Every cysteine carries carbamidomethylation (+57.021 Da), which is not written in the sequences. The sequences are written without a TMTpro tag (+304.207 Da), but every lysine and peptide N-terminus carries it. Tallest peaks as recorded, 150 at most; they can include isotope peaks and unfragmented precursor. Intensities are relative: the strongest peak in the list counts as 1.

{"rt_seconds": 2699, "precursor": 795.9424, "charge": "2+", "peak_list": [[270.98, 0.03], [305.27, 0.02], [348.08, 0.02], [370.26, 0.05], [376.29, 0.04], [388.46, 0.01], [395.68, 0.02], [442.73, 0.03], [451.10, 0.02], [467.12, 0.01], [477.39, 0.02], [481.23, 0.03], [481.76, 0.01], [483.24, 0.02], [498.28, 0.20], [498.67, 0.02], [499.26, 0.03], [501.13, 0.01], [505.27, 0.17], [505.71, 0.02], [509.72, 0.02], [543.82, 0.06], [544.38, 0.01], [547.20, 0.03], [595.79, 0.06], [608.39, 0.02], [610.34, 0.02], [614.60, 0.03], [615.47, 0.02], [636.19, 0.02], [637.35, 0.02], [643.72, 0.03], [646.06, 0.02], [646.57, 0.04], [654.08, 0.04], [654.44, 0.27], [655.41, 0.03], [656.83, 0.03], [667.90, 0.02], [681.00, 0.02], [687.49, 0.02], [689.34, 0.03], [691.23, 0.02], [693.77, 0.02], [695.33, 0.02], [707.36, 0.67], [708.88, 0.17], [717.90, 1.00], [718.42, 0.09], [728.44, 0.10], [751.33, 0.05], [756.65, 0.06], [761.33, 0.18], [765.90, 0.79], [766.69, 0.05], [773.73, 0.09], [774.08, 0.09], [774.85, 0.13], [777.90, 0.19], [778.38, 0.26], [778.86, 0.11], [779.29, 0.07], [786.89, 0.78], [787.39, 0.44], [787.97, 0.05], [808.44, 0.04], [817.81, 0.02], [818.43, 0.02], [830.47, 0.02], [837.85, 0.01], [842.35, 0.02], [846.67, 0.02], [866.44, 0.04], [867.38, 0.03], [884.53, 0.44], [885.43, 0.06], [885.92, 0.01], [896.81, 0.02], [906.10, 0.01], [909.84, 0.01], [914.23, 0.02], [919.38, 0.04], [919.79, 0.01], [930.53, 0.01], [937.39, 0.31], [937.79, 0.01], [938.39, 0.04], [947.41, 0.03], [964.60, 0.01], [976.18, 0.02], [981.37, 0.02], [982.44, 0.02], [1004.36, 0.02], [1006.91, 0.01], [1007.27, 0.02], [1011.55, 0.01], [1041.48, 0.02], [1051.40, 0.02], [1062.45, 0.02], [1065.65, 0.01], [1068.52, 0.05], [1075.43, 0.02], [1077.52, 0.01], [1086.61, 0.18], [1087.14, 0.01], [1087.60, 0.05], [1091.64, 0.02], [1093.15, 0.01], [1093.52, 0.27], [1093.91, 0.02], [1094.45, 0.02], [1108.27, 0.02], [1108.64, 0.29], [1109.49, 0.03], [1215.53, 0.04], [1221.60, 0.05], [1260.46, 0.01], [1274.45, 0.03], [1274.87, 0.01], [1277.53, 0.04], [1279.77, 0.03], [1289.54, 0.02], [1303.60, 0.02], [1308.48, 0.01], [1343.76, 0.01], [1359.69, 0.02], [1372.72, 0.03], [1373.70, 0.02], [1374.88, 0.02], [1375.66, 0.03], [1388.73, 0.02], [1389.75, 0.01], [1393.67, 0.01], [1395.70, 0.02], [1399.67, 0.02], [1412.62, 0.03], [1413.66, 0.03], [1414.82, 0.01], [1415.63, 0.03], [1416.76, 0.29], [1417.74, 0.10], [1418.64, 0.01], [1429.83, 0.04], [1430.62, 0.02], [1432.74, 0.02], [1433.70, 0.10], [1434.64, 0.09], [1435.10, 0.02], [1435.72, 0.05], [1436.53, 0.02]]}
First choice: AESDTERPLLR (confident)
Calculated monoisotopic mass: 1589.8698 Da; Precursor mass error: +0.3 ppm; Share of listed intensity explained: 40%; Backbone bonds with an ion: 8 of 10; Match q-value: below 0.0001; Taxon: Streptomyces formicae; Measured neutral mass: 1589.870 Da
Interpreted peaks: y4 at 498.28, y5 at 654.44, y7 at 884.53, y7²⁺ at 442.73, y9 at 1086.61, y9²⁺ at 543.82, b1 at 376.29, b2 at 505.27, b4 at 707.36, b5 at 808.44, b6 at 937.39, b7 at 1093.52, b9 at 1303.60, b10 at 1416.76, b10²⁺ at 708.88, y7-H2O at 866.44, y9-H2O at 1068.52, b4-H2O at 689.34, b6-H2O at 919.38, b7-H2O at 1075.43, b10-NH3 at 1399.67, a2 at 477.39, prec-H2O²⁺ at 786.89, y5 M+1 at 655.41, y7 M+1 at 885.43, b10 M+1 at 1417.74

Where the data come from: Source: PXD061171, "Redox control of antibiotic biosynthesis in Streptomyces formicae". The sample is from Streptomyces formicae. The sample: material: whole-cell biomass; medium: SFM agar; time: 5 days growth. Enzyme: trypsin. Peptides were fragmented with CID and the spectra were recorded on Orbitrap Eclipse. Fragment m/z values are accurate only to about 0.5.